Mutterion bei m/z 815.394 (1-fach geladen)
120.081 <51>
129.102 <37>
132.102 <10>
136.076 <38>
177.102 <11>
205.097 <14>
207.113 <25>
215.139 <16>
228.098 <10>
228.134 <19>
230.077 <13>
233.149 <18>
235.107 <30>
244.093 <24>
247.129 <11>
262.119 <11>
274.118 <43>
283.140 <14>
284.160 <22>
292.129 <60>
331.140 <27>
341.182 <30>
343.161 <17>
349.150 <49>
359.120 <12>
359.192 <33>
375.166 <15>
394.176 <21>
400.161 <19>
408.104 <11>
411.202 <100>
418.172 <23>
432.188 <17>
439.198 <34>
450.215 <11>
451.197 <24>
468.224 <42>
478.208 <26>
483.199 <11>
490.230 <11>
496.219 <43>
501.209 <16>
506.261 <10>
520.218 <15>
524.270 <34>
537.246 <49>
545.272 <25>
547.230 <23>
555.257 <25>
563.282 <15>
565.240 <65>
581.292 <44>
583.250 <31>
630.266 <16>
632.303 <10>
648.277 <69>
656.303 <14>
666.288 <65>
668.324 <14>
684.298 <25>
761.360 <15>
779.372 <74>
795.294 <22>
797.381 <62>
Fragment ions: 120.081 F immonium, 132.102 y1, 207.113 a2, 215.139 y2-18, 233.149 y2, 235.107 b2, 262.119 int. GFG, 292.129 b3, 349.150 int. SGFG, 359.192 y4-18, 411.202 a4, 439.198 b4, 468.224 a5, 478.208 b5-18, 496.219 b5, 506.261 y5-18, 524.270 y5, 555.257 a6, 563.282 y6-18, 565.240 b6-18, 581.292 y6, 583.250 b6, 656.303 a7, 666.288 b7-18, 668.324 y7, 684.298 b7, 797.381 precursor-18
Proposed peptide: FSGFGSTL (high, 99%)
Monoisotopic mass: 814.3861 Da; Matched intensity: 53%; Bond coverage: 7 of 7

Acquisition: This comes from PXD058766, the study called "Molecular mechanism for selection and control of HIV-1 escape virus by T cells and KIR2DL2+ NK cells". Species in the dataset: Homo sapiens and Human immunodeficiency virus 1. Experimental condition: strain: CD4.221-C*12:02; material: B lymphoblastoid cells; treatment: HIV-1 NL4-3 PolV472A infection; genotype: virus Pol V472A mutant; time: 3 days post infection; extract: HLA class I peptides (W6/32 immunoprecipitation); fraction: odd fraction pool. No protease was used to prepare these peptides. Data acquired on Q Exactive HF.